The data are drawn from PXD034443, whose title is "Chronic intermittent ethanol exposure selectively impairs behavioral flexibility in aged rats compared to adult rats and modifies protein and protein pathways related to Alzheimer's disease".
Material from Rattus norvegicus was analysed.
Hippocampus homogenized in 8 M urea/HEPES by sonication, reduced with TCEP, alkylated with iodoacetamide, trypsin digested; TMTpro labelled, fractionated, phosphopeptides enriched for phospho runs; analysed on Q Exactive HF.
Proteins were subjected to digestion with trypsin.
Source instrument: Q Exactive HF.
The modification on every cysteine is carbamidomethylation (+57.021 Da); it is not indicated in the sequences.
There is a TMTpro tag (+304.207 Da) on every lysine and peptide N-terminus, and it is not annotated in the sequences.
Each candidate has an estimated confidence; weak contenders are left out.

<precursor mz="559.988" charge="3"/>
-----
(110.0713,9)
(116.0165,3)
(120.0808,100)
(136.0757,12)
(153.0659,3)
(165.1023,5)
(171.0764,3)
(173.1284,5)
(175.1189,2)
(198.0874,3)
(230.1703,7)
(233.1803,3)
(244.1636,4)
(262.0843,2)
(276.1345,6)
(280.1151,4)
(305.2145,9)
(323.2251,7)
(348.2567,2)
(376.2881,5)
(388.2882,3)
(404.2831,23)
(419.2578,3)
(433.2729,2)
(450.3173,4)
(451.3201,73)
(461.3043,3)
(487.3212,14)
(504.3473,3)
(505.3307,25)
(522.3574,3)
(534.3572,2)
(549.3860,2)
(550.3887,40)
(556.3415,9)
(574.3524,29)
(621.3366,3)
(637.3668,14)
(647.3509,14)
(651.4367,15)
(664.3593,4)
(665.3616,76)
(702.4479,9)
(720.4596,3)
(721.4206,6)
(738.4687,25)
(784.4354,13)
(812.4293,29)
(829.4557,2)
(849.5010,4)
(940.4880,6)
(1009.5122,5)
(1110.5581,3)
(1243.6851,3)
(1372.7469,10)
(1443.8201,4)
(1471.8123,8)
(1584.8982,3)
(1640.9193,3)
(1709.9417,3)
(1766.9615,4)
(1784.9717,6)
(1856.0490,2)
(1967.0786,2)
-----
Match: VTCFQSTVK (prob. 99%)
PTMs: only the fixed ones
Molecular formula: C62[13C]14H126N14[15N]4O21S
Calculated mass: 1676.9417 Da
Intensity explained: 71%
Observed mass: 1676.942 Da
Order not shown by the fragments: none
Labelled peaks:
* 120.0808 = Imm-F
* 262.0843 = int TC
* 276.1345 = int FQ
* 305.2145 = cleaved tag
* 376.2881 = a1
* 404.2831 = b1
* 451.3201 = y1
* 487.3212 = b2-H2O
* 505.3307 = b2
* 550.3887 = y2
* 637.3668 = a3
* 647.3509 = b3-H2O
* 651.4367 = y3
* 665.3616 = b3
* 720.4596 = y4-H2O
* 738.4687 = y4
* 784.4354 = a4
* 812.4293 = b4
* 849.5010 = y5-NH3
* 940.4880 = b5
* 1009.5122 = b6-H2O
* 1110.5581 = b7-H2O